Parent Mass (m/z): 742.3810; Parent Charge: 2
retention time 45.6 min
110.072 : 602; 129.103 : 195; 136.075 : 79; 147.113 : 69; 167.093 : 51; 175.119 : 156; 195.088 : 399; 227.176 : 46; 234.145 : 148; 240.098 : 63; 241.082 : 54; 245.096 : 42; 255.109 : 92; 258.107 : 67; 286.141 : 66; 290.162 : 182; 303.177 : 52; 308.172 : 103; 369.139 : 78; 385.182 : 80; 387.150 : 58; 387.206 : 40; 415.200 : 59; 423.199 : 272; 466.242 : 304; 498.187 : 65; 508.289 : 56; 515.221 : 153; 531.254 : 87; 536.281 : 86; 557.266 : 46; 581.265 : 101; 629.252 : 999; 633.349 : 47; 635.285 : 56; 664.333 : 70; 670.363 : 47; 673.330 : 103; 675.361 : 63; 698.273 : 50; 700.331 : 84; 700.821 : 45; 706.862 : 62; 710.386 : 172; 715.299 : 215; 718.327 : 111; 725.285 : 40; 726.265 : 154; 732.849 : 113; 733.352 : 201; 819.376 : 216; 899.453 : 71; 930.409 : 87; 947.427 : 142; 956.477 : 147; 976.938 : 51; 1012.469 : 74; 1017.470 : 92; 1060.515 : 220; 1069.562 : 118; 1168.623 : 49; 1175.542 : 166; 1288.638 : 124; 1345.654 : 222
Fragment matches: {"147.11": "y1", "234.15": "y2", "633.35": "y7", "899.45": "y9", "956.48": "y10", "1069.56": "y11", "1168.62": "y12", "706.86": "y14^2+", "415.20": "b4", "129.10": "y1-H2O", "308.17": "y7-H2O^2+", "387.21": "a4", "710.39": "parent-CH4SO^2+", "110.07": "imm H"}
Top hit: APM(ox)VLGHEAAGTVSK, 99%
Calculated monoisotopic mass: 1482.7501 Da
Precursor error: -1.8 ppm
Share of listed intensity explained: 23%
Bonds covered: 8 of 14
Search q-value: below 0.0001

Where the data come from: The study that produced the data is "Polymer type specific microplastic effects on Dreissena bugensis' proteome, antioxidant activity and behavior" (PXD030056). Sample species: Dreissena rostriformis bugensis. For digestion, trypsin was used. The peptides were measured on Q Exactive HF-X.